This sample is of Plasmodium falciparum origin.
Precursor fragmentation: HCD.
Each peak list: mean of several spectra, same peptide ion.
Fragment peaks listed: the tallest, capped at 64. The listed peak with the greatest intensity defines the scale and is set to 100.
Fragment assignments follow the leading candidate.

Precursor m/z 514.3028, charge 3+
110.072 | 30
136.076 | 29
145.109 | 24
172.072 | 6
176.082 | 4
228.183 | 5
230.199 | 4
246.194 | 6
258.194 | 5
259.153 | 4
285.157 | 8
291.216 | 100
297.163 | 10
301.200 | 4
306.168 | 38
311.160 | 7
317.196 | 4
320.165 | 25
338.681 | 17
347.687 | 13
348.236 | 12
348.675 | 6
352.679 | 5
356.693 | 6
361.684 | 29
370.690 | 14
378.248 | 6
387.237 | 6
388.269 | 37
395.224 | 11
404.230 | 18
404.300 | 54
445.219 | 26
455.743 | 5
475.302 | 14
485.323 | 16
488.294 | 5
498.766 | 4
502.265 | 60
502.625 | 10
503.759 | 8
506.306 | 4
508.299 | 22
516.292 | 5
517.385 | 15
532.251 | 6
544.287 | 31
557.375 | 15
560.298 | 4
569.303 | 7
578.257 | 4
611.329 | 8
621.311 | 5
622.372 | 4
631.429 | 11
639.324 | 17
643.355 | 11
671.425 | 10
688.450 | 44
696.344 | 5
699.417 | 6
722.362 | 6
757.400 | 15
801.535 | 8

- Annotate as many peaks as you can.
  291.216 is y1 | 502.265 is b3 | 404.300 is y2 | 688.450 is y5 | 110.072 is Imm-H | 361.684 is b5-H2O(2+) | 320.165 is b4(2+) | 145.109 is intact tag | 508.299 is p-H2O(3+) | 639.324 is b4 | 517.385 is y3 | 370.690 is b5(2+) | 631.429 is y4 | 671.425 is y5-NH3 | 801.535 is y6 | 285.157 is IGN internal | 611.329 is a4 | 503.759 is b8-H2O(2+) | 569.303 is b9(2+) | 311.160 is b4-H2O(2+) | 722.362 is b5-H2O | 387.237 is b2 | 172.072 is GN internal | 258.194 is b1 | 621.311 is b4-H2O | 455.743 is b7(2+) | 230.199 is a1 | 560.298 is b9-H2O(2+)

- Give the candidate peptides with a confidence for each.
  (+144.10)-LEDHTIGNLIK(+144.10) (99%)

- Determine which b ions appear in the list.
  b1, b2, b3, b4, b5, b7 and b9.